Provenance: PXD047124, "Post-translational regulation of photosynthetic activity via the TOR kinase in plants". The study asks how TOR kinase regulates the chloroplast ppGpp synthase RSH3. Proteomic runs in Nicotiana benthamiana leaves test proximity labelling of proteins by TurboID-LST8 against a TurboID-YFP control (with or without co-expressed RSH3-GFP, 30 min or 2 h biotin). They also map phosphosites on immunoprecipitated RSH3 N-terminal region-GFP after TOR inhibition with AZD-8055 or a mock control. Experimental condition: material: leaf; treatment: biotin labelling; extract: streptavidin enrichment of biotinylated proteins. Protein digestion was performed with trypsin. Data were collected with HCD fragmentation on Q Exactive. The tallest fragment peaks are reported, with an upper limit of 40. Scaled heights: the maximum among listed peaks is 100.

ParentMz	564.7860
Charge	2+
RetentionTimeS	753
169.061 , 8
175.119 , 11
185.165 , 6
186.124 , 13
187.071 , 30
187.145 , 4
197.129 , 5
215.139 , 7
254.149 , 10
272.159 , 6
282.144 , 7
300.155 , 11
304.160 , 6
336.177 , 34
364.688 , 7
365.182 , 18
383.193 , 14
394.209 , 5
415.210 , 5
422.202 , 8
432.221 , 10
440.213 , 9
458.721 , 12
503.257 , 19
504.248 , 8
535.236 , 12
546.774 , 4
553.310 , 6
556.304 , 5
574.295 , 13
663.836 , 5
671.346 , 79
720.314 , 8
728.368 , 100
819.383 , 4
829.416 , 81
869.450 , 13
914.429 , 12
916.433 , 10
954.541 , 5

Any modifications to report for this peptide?
No reportable modification.

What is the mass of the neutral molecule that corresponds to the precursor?
Multiplying (m/z − 1.00728) by 2 gives a neutral mass of 1127.557 Da.

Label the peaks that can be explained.
169.061 -> b2-H2O, 175.119 -> y1, 187.071 -> b2, 187.145 -> int(LT-CO), 197.129 -> int(LT-H2O), 215.139 -> int(LT), 272.159 -> a3, 282.144 -> b3-H2O, 300.155 -> b3, 304.160 -> y2, 336.177 -> y6^2+, 364.688 -> y7^2+, 383.193 -> b4-H2O, 415.210 -> y8^2+, 432.221 -> y3, 440.213 -> b5-H2O, 503.257 -> y4, 574.295 -> y5, 671.346 -> y6, 728.368 -> y7, 829.416 -> y8

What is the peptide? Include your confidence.
EGLTGPAAQER
Reliability: high, 99%

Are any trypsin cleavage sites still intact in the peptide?
The peptide contains none.

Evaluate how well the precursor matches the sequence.
Calculated m/z 564.7858 implies an error of +0.3 ppm.

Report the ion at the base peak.
At m/z 728.368 the ion is y7, which denotes the last 7 residues (GPAAQER), charge 1+.

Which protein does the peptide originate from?
Plasma membrane ATPase (LOC104240200, A0A1U7Y217, Nicotiana sylvestris), residues 35 to 45.